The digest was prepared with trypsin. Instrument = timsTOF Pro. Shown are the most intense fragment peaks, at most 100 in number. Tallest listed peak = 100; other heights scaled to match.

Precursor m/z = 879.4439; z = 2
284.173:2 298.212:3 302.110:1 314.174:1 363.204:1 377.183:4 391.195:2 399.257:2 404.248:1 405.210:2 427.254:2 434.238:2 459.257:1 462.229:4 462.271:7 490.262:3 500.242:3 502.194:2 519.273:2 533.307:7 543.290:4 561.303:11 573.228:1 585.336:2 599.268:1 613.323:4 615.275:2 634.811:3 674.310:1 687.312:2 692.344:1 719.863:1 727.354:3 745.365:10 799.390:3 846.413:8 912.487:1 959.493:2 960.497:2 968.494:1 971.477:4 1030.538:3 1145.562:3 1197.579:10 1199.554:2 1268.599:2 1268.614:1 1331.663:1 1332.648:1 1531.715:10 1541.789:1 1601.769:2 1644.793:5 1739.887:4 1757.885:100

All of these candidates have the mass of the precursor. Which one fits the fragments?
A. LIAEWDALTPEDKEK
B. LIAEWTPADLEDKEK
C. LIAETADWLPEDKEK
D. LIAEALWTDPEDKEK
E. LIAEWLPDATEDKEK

Which one? A, LIAEWDALTPEDKEK. Tally of matched b and y ions: 15 for A, 9 for B, 8 for C, 8 for D and 9 for E.

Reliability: 90%
Peaks accounted for: 298.212 (b3), 399.257 (a4), 404.248 (y3), 427.254 (b4), 519.273 (y4), 585.336 (a5), 613.323 (b5), 727.354 (y6-H2O), 745.365 (y6), 799.390 (b7), 846.413 (y7), 912.487 (b8), 959.493 (y8), 1030.538 (y9), 1145.562 (y10), 1331.663 (y11), 1531.715 (y13), 1644.793 (y14), 1757.885 (precursor)
Likely interfering peptide: VGYGIAPEPVC[Carbamidomethyl]SMLHK, charge 2, m/z 879.44; its peaks: 490.262 (b5), 971.477 (y8), 1268.599 (y11), 1601.769 (y14)